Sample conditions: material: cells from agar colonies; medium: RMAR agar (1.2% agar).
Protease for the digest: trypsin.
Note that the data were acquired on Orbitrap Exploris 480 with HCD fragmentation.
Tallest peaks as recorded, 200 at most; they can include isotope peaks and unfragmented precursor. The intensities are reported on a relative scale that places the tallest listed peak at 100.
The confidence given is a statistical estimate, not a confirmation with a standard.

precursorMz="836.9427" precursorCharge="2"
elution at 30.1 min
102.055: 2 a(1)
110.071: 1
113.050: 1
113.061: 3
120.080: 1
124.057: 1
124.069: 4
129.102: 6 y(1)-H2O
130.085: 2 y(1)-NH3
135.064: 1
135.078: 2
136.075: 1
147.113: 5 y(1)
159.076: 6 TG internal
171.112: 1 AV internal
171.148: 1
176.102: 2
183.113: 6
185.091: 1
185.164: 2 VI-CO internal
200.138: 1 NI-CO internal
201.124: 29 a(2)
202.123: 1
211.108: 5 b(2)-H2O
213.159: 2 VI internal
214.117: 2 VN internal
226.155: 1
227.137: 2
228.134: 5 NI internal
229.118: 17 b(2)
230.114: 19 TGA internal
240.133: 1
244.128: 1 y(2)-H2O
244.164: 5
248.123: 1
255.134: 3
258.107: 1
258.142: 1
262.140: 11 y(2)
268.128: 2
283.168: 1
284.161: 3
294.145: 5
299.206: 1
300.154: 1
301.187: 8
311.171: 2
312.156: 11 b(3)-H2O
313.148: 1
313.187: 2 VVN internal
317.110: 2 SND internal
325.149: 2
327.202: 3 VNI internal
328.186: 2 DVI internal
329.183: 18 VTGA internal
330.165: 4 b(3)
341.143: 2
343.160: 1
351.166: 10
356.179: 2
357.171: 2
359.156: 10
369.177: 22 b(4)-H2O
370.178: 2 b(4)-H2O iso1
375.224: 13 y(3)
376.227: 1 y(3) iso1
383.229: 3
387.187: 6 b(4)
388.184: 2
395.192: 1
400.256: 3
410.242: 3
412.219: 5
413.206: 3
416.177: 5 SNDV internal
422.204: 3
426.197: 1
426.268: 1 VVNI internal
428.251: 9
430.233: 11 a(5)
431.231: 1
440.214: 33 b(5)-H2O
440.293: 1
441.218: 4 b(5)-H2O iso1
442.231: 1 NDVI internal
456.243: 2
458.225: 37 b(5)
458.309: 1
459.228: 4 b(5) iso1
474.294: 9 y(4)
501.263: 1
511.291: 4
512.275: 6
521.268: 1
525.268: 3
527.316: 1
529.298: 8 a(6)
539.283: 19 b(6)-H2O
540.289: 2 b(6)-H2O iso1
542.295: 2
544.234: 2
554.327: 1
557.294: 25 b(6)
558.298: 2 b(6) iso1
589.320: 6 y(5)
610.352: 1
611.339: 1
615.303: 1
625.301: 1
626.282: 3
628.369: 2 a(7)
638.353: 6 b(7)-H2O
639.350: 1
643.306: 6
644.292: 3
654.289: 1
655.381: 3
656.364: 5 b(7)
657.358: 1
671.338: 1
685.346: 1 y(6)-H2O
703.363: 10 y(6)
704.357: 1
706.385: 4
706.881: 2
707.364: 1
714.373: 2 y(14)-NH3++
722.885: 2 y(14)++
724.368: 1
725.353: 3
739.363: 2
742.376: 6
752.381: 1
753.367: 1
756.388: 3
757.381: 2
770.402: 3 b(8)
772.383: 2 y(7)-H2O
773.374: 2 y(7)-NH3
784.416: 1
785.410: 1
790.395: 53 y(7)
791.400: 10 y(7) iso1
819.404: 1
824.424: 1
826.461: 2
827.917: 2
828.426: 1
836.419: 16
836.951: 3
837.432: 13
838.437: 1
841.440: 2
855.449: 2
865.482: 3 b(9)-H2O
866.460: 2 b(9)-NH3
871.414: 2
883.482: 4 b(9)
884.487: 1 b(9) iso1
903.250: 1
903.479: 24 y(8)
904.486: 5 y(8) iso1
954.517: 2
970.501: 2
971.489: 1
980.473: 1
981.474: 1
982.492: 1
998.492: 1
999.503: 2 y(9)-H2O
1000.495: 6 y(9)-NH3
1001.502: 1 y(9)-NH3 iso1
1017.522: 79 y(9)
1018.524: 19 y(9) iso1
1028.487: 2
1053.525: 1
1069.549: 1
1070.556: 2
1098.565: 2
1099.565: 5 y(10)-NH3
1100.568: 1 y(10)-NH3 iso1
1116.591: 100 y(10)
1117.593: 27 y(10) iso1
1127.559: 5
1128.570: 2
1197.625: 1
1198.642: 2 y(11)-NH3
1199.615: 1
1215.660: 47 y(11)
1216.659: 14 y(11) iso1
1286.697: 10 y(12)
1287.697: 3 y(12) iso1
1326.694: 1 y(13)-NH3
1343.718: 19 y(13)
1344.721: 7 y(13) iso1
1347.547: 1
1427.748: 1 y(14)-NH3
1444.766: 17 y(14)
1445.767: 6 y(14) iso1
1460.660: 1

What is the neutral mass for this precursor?
The expression (m/z − 1.00728) × 2 evaluates to 1671.871 Da.

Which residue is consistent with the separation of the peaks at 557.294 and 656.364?
The gap is 99.070, which matches valine (V), residue mass 99.068.

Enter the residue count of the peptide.
It contains 16 residues.

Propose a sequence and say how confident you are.
EVTGAVVNISNDVIDK, probability 99%

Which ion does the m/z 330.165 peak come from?
m/z 330.165, ion b(3), the first 3 residues (EVT), charge 1+.